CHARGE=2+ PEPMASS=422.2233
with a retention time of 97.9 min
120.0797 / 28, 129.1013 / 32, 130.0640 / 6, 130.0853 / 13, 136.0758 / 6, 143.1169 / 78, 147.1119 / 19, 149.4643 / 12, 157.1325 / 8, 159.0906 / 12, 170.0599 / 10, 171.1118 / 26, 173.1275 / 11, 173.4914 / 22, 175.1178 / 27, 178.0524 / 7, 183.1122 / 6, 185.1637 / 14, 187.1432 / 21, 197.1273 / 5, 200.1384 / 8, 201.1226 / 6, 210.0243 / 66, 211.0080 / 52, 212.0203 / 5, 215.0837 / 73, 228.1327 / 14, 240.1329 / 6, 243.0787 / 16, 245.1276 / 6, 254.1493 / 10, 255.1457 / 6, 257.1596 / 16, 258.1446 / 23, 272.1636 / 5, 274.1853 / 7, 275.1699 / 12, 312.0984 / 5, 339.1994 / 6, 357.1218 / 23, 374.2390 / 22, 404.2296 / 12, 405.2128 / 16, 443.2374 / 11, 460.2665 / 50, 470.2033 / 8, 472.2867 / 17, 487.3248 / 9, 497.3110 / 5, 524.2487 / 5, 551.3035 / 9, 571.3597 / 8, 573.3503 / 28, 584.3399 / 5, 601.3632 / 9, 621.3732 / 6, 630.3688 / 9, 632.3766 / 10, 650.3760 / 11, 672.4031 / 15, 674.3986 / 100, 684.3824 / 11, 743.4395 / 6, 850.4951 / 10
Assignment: C(pyrocam)VNLVQK (75%)
Precursor neutral mass: 842.432 Da
Peak identities: 215.0837 a2 | 129.1013 y1-H2O | 258.1446 y2-NH3 | 357.1218 b3 | 374.2390 y3 | 147.1119 y1 | 243.0787 b2 | 257.1596 y2-H2O | 130.0853 y1-NH3 | 275.1699 y2 | 487.3248 y4 | 601.3632 y5 | 470.2033 b4 | 584.3399 y5-NH3

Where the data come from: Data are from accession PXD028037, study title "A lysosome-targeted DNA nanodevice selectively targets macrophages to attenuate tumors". The sample analysed here came from Mus musculus. Proteins were digested with trypsin. Fragmentation: HCD; instrument: Orbitrap Fusion Lumos.